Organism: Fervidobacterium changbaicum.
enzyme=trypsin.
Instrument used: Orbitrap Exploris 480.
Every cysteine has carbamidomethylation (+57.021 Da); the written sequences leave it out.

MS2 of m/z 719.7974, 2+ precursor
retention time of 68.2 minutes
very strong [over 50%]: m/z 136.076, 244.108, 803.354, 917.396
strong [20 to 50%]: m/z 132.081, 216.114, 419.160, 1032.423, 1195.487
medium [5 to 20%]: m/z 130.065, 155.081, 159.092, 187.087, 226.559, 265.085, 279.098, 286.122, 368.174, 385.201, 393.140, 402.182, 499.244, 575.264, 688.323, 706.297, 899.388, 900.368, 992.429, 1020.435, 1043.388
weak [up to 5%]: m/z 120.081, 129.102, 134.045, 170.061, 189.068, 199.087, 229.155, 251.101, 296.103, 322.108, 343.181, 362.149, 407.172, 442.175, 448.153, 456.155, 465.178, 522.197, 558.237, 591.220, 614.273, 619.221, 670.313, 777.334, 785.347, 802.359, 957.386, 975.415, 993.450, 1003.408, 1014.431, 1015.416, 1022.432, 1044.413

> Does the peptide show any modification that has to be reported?
None to report.

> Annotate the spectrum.
y1 = 134.045, imm. Y = 136.076, int(PG) = 155.081, imm. W = 159.092, int(GM) = 189.068, a2 = 216.114, b2 = 244.108, int(YD-CO) = 251.101, y2 = 265.085, int(YD) = 279.098, int(PGM) = 286.122, y3 = 322.108, int(PMR) = 385.201, int(YDN) = 393.140, y7++ = 402.182, b3 = 407.172, y4 = 419.160, int(WYD) = 465.178, int(NPMR) = 499.244, b4 = 522.197, y5-NH3 = 558.237, y5 = 575.264, b5-NH3 = 619.221, int(PMRPGM) = 670.313, y6 = 706.297, y7-H2O = 785.347, y7 = 803.354, y8-H2O = 899.388, y8-NH3 = 900.368, y8 = 917.396, b8-NH3 = 1003.408, b8 = 1020.435, y9 = 1032.423, y10 = 1195.487

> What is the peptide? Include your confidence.
1) GWYDNPMRPGMD (prob. 0.99)

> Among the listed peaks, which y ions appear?
y1, y2, y3, y4, y5, y6, y7, y8, y9 and y10.

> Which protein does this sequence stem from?
ABC transporter substrate-binding protein (CBS1_09695, A0ABX5QTY2), residues 597 to 608.

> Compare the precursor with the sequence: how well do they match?
Computed m/z 719.7976, giving -0.2 ppm error.